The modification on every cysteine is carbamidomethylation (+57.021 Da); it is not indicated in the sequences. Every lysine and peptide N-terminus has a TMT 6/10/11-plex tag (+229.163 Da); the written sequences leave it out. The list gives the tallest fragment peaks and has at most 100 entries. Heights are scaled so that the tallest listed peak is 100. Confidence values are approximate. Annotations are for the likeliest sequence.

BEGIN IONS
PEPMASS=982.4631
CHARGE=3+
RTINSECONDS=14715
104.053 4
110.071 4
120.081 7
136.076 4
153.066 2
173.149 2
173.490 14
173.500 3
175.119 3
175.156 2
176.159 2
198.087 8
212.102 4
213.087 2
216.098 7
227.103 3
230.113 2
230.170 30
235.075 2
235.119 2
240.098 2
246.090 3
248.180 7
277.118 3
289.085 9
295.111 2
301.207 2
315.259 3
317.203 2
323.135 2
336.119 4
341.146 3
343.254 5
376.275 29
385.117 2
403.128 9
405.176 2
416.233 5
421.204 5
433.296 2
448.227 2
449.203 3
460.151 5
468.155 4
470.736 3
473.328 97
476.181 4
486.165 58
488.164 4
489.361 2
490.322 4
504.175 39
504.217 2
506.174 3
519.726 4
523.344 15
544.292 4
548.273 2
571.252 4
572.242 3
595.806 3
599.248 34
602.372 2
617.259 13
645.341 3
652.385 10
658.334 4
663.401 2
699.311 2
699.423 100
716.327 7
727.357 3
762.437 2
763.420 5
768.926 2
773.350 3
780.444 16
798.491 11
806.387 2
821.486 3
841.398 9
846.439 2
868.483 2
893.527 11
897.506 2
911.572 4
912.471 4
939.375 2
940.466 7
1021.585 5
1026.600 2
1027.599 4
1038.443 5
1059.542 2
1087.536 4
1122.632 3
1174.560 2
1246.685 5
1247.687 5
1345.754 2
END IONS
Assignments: 104.053 -> imm(M); 120.081 -> imm(F); 230.170 -> intact tag; 301.207 -> b1; 376.275 -> y1; 416.233 -> b2; 523.344 -> y2; 544.292 -> b4; 652.385 -> y3; 658.334 -> b5; 727.357 -> b6-H3PO4; 762.437 -> y4-H2O; 763.420 -> y4-NH3; 780.444 -> y4; 841.398 -> b7-H3PO4; 893.527 -> y5; 939.375 -> b7; 940.466 -> b8-H3PO4; 1021.585 -> y6; 1038.443 -> b8; 1087.536 -> b9-H3PO4; 1122.632 -> y7; 1174.560 -> b10-H3PO4
Peptide call: ADGANS[Phospho]NVFSM[Oxidation]FEQTQIQEFK
P(correct): 0.99
Calculated mass: 2944.3720 Da | Mass error: -1.5 ppm | Matched intensity: 24% | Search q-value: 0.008 | Protein's organism: Sus scrofa | Neutral mass: 2944.367 Da | Order taken from the database: G3-A4, S6-N7, F9-Q14

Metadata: The sample was sourced from Sus scrofa domesticus. Experimental condition: strain: Large White; material: myocardial tissue. The proteins underwent trypsin digestion. These are HCD spectra acquired on Orbitrap Fusion.